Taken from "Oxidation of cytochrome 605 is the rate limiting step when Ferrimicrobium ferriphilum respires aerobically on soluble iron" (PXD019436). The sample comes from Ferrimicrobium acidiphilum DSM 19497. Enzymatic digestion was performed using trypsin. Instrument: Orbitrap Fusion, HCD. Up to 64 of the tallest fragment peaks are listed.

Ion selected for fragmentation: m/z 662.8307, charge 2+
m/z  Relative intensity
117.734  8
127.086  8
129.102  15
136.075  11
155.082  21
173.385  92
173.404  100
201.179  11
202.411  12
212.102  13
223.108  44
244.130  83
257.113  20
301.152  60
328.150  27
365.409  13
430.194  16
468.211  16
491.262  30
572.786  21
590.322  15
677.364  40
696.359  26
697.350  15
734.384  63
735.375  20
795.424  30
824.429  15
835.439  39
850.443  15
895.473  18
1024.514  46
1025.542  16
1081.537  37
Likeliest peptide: VKGGTAYFAEGPGA (strong, 90%)
Modifications: none; Error: +0.7 ppm; Cleavages seen: 5 of 13; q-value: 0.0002; Protein match: Periplasmic oligopeptide-binding protein (oppA, A0A0D8FXN5); Location: 54-67; Protein's organism: Ferrimicrobium acidiphilum
What each peak is:
136.075 → Imm-Y
212.102 → GPG internal
244.130 → y3
301.152 → y4
430.194 → y5
677.364 → b7
824.429 → b8
895.473 → b9
1024.514 → b10
1081.537 → b11